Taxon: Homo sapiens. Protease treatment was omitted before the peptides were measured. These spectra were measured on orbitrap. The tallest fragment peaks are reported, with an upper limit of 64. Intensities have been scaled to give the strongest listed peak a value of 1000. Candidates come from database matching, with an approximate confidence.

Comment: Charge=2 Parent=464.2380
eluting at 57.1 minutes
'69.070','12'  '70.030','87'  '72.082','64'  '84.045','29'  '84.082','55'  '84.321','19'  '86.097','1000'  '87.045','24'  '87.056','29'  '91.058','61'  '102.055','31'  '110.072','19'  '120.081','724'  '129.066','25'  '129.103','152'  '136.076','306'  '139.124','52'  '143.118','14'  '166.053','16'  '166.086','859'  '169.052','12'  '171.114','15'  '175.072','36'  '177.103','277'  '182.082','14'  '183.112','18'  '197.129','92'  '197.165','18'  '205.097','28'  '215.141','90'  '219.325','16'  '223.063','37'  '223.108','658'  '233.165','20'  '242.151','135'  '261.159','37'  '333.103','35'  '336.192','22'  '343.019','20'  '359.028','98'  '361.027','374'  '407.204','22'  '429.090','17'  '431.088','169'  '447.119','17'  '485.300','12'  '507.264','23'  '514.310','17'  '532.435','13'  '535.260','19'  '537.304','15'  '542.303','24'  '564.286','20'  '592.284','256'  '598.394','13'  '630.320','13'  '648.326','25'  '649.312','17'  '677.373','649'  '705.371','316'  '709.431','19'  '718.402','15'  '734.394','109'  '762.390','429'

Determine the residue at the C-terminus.
That is phenylalanine (F).

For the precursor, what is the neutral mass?
The m/z less the proton mass (1.00728), all multiplied by 2, is 926.461 Da.

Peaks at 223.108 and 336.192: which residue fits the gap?
Gap: 113.084 | Match: leucine or isoleucine (L/I) | Residue mass: 113.084

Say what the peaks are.
166.086 is y1, 223.108 is y2, 336.192 is y3, 677.373 is y7, 407.204 is b3, 535.260 is b5, 592.284 is b6, 705.371 is b7, 762.390 is b8, 205.097 is y2-H2O, 507.264 is a5, 564.286 is a6, 734.394 is a8, 129.066 is GA internal, 143.118 is GL-CO internal, 171.114 is GL internal, 242.151 is AGL internal, 86.097 is imm(L/I), 120.081 is imm(F), 136.076 is imm(Y)

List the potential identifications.
1. YSRGAGLGF, probability 99%

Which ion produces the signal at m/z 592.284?
It is b6 at m/z 592.284: the first 6 residues (YSRGAG), charge 1+.